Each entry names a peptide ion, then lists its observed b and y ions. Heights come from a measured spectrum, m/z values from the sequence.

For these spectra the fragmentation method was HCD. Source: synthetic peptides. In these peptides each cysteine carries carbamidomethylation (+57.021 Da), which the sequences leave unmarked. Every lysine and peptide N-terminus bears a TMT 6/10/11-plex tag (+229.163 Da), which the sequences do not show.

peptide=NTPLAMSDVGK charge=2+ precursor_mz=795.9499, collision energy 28
(344.2131, 47%) b1
(376.2757, 18%) y1
(433.2972, 33%) y2
(445.2608, 100%) b2
(532.3656, 72%) y3
(542.3136, 2%) b3
(573.8231, 7%) y9^2
(647.3926, 10%) y4
(655.3976, 17%) b4
(726.4348, 24%) b5
(734.4246, 24%) y5
(857.4752, 15%) b6
(865.4651, 25%) y6
(936.5022, 17%) y7
(944.5073, 4%) b7
(1049.5863, 3%) y8
(1059.5342, 31%) b8
(1146.6390, 50%) y9
(1158.6027, 7%) b9
(1215.6241, 3%) b10
(1247.6866, 10%) y10

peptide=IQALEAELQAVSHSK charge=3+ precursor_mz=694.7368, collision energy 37
(300.6870, 36%) y3^2
(343.2543, 14%) b1
(344.2030, 34%) y4^2
(376.2757, 33%) y1
(393.7372, 14%) y5^2
(429.2558, 16%) y6^2
(463.3078, 100%) y2
(471.3128, 14%) b2
(493.2850, 18%) y7^2
(542.3500, 29%) b3
(549.8271, 14%) y8^2
(600.3667, 49%) y3
(614.3484, 2%) y9^2
(649.8669, 5%) y10^2
(655.4340, 34%) b4
(687.3987, 94%) y4
(784.4766, 52%) b5
(786.4671, 34%) y5
(810.4514, 1%) b13^2
(853.9673, 2%) b14^2
(855.5137, 34%) b6
(857.5042, 30%) y6
(870.4781, 1%) y14^2
(984.5563, 76%) b7
(985.5628, 44%) y7
(1097.6404, 23%) b8
(1098.6469, 15%) y8
(1225.6990, 8%) b9
(1227.6895, 3%) y9
(1296.7361, 7%) b10
(1298.7266, 3%) y10
(1395.8044, 3%) b11
(1482.8365, 2%) b12

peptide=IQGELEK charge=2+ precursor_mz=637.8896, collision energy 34
(343.2543, 100%) b1
(376.2757, 70%) y1
(471.3128, 61%) b2
(505.3183, 32%) y2
(528.3343, 8%) b3
(618.4024, 39%) y3
(657.3769, 50%) b4
(747.4450, 13%) y4
(770.4610, 26%) b5
(804.4664, 71%) y5
(899.5035, 41%) b6
(932.5250, 94%) y6

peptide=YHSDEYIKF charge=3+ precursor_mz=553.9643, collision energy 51
(166.0863, 5%) y1
(265.6499, 33%) b2^2
(309.1659, 12%) b3^2
(366.6794, 35%) b4^2
(393.2336, 100%) b1
(431.2007, 3%) b5^2
(523.3442, 38%) y2
(530.2924, 34%) b2
(617.3245, 6%) b3
(636.4282, 8%) y3
(732.3514, 30%) b4
(861.3940, 5%) b5

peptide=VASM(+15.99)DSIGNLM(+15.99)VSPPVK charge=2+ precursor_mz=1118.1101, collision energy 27
(329.2386, 10%) b1
(376.2757, 20%) y1
(400.2757, 5%) b2
(572.3969, 5%) y3
(669.4497, 100%) y4
(749.3701, 20%) b5
(756.4817, 30%) y5
(855.5501, 10%) y6
(949.4862, 10%) b7
(1002.5855, 5%) y7
(1120.5505, 5%) b9
(1233.6346, 5%) b10
(1286.7340, 5%) y10
(1486.8501, 5%) y12
(1566.7705, 10%) b13

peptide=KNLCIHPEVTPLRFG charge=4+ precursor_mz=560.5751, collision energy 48
(223.1077, 5%) y2
(294.2177, 8%) b1^2
(295.1765, 2%) y5^2
(351.2392, 40%) b2^2
(379.2088, 7%) y3
(407.7812, 49%) b3^2
(408.9144, 2%) b6^3
(484.2795, 4%) b8^3
(487.7965, 100%) b4^2
(492.2929, 7%) y4
(544.3386, 22%) b5^2
(587.4281, 9%) b1
(589.3456, 34%) y5
(612.8680, 8%) b6^2
(690.3933, 16%) y6
(701.4710, 10%) b2
(789.4617, 28%) y7
(814.5551, 7%) b3
(918.5043, 13%) y8
(974.5858, 10%) b4
(1015.5571, 11%) y9
(1087.6698, 3%) b5

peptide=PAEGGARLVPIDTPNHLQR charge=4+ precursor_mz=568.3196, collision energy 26
(175.1190, 2%) y1
(277.1639, 3%) y4^2
(303.1775, 2%) y2
(334.1854, 2%) y5^2
(382.7117, 21%) y6^2
(416.2616, 3%) y3
(433.2356, 77%) y7^2
(434.7455, 2%) b7^2
(491.2876, 2%) b8^2
(527.3027, 4%) b3
(540.8218, 14%) b9^2
(553.3205, 6%) y4
(581.9919, 10%) y16^3
(595.8174, 3%) y10^2
(619.0056, 3%) b16^3
(645.8902, 7%) b11^2
(656.7003, 3%) b17^3
(667.3634, 4%) y5
(699.3865, 3%) b18^3
(703.4037, 100%) b12^2
(753.9275, 17%) b13^2
(764.4162, 8%) y6
(859.4753, 4%) b15^2
(980.4908, 1%) y8

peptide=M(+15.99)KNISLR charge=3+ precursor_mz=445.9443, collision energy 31
(175.1190, 100%) y1
(375.2350, 8%) y3
(480.3136, 54%) y6^2
(481.2989, 23%) b4^2
(524.8149, 54%) b5^2
(581.3569, 23%) b6^2
(602.3621, 8%) y5